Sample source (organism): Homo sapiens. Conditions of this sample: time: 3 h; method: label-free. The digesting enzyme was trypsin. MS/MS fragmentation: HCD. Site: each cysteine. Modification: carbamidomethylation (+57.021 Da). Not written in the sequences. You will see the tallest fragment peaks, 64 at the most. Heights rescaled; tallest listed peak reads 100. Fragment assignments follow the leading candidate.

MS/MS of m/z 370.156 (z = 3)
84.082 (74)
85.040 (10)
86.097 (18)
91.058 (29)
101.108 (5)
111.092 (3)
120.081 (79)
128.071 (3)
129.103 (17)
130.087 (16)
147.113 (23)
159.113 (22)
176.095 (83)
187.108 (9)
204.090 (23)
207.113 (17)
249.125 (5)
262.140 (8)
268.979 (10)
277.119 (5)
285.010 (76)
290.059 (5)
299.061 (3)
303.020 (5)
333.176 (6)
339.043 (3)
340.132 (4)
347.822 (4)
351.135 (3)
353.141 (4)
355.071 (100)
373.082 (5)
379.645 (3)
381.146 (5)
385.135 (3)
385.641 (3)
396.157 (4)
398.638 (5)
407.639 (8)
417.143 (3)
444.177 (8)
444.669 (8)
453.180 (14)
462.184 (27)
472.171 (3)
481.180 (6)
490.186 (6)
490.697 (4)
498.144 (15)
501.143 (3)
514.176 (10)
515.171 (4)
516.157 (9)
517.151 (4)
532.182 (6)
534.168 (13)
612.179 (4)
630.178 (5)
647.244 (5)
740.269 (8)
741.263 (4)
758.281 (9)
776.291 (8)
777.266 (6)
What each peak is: 147.113 y1 +K, 262.140 y2 +D, 333.176 y3 +A, 187.108 b2 +VS, 776.291 b6, 129.103 y1-H2O, 130.087 y1-NH3, 758.281 b6-H2O, 159.113 a2, 84.082 imm K-NH3, 86.097 imm L/I, 101.108 imm K, 120.081 imm F
Best match: VSFELFADK plus an iron(III) ion in place of three protons (+52.911 Da), site not determined (prob. 35%); else something unlisted (prob. 65%)
Observed mass: 1107.446 Da